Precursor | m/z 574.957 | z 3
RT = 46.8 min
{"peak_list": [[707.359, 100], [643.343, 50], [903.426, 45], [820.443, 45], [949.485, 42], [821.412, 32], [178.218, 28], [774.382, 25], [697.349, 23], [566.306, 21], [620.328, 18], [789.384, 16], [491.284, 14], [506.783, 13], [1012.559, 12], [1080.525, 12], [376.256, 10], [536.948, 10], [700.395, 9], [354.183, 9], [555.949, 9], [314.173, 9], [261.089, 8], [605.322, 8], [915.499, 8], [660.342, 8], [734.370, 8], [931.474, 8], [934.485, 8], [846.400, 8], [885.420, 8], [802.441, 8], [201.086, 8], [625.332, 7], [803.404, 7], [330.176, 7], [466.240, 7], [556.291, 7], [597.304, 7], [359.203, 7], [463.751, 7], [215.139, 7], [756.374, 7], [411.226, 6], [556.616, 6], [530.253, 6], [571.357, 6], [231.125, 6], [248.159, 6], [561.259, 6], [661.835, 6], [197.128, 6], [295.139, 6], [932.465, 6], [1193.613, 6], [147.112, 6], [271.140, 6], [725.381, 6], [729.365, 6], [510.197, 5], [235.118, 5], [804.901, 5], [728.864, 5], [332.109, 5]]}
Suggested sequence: SK[GG]AELMEISEDKTK
Probability: 99%
Molecular formula: C71H123N19O28S
Monoisotopic mass: 1721.8506 Da
Protein match: Lupus La protein (SSB, P05455)
Protein positions: 75-88
Order not shown by the fragments: S1-K2
Peak identities:
y1: 147.112
int. AE: 201.086
y2: 248.159
int. ME: 261.089
int. AEL: 314.173
b2: 330.176
int. SED: 332.109
y6^2: 354.183
y3: 376.256
y8-H2O^2: 466.240
y4: 491.284
b4: 530.253
y10^2: 597.304
y5: 620.328
b5-H2O: 625.332
b5: 643.343
y11^2: 661.835
y12^2: 697.349
y6: 707.359
b6-H2O: 756.374
b6: 774.382
y7: 820.443
b7-H2O: 885.420
b7: 903.426
y8-H2O: 931.474
y8-NH3: 932.465
y8: 949.485
y9: 1080.525
y10: 1193.613

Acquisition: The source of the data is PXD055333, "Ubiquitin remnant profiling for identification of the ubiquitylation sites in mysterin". Origin (species): Homo sapiens. The sample: strain: HEK293T; material: cells; extract: K-ε-GG ubiquitin remnant peptide enrichment. Cleaved with trypsin. MS instrument: Orbitrap Fusion Lumos | fragmentation: HCD.